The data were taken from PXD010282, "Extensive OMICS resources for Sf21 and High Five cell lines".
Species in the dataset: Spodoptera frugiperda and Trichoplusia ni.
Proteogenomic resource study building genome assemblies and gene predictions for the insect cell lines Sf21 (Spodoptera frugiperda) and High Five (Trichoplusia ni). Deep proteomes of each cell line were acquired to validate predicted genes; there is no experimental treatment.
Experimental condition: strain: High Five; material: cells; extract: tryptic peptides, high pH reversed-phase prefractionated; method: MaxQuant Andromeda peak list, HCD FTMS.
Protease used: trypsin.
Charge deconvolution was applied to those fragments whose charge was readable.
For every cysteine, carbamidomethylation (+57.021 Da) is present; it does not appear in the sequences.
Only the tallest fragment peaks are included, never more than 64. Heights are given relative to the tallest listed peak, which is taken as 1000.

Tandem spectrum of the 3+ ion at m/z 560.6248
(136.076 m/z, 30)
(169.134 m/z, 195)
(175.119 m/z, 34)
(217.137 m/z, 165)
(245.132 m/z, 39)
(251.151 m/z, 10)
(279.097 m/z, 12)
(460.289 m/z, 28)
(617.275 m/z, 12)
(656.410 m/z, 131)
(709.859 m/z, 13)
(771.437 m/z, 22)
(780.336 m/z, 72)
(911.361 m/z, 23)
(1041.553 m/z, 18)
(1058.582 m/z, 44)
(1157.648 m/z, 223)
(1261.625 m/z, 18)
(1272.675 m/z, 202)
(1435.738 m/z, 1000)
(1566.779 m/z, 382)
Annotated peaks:
imm Y: 136.08
y1: 175.12
a2: 217.14
b2: 245.13
int(YD): 279.10
y4: 460.29
y6: 656.41
y12-17^2: 709.86
y7: 771.44
y9-17: 1041.55
y9: 1058.58
y10: 1157.65
y11: 1272.68
y12: 1435.74
y13: 1566.78
Likeliest peptide: LMYDVMRDPVTIAR (confident)
Modifications: none | Elemental formula: C73H122N20O21S2 | Theoretical neutral mass: 1678.8535 Da | Precursor mass error: -0.5 ppm | Cleavages seen: 9 of 13 | Precursor neutral mass: 1678.853 Da | Order not fixed by the main ion series: M6-R7, P9-V10, T11-A13